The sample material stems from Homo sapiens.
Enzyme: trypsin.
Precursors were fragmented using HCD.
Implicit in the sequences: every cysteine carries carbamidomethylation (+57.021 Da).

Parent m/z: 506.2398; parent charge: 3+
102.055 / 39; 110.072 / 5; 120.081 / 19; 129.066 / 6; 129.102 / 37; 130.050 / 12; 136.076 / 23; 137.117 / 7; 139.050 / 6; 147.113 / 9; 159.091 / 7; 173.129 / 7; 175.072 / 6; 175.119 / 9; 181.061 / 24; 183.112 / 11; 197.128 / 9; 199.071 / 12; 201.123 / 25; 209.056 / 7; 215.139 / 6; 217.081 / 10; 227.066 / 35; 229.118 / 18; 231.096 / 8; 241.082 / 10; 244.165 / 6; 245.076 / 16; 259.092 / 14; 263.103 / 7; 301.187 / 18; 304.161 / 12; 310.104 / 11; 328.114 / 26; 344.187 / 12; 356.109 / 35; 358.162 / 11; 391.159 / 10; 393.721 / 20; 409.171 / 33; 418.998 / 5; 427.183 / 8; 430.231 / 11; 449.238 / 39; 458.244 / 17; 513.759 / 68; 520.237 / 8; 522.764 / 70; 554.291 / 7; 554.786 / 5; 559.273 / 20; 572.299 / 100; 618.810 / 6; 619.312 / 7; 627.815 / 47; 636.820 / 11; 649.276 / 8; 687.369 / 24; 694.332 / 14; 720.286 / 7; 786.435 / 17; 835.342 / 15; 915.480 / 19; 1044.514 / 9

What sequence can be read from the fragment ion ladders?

For precursor m/z 506.2398 and charge 3+: neutral mass 1515.698 Da.

The y series is read from the C-terminus and starts from water plus a proton (19.018):
y1 147.113: +128.095 = K
y2 244.165: +97.052 = P
y3 301.187: +57.022 = G
y4 430.231: +129.044 = E
y5 559.273: +129.042 = E
y6 687.369: +128.096 = K
y7 786.435: +99.066 = V
y8 915.480: +129.045 = E
y9 1044.514: +129.034 = E
MH+ exceeds the last y ion by 472.19, corresponding to unidentified residues

Together the steps give [472.19 Da]EEVKEEGPK, with each open stretch written as its mass.

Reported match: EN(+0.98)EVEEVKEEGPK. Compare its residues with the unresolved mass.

EN(+0.98)EV accounts for the 472.19 gap (calc. 472.181).
Calculated mass 1515.694 Da; observed 1515.698 Da.

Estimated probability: 0.99
Peak labels: [(147.113, "y_1+"), (244.165, "y_2+"), (301.187, "y_3+"), (430.231, "y_4+"), (559.273, "y_5+"), (687.369, "y_6+"), (344.187, "y_6++"), (786.435, "y_7+"), (393.721, "y_7++"), (915.480, "y_8+"), (458.244, "y_8++"), (1044.514, "y_9+"), (522.764, "y_9++"), (572.299, "y_10++"), (636.820, "y_11++"), (694.332, "y_12++"), (245.076, "b_2+"), (129.102, "y_1-H2O+"), (449.238, "y_8-H2O++"), (513.759, "y_9-H2O++"), (627.815, "y_11-H2O++"), (227.066, "b_2-H2O+"), (356.109, "b_3-H2O+"), (102.055, "a_1+"), (217.081, "a_2+"), (201.123, "int. EV-CO"), (229.118, "int. EV"), (231.096, "int. EE-CO"), (241.082, "int. EE-H2O"), (259.092, "int. EE"), (358.162, "int. EVE")]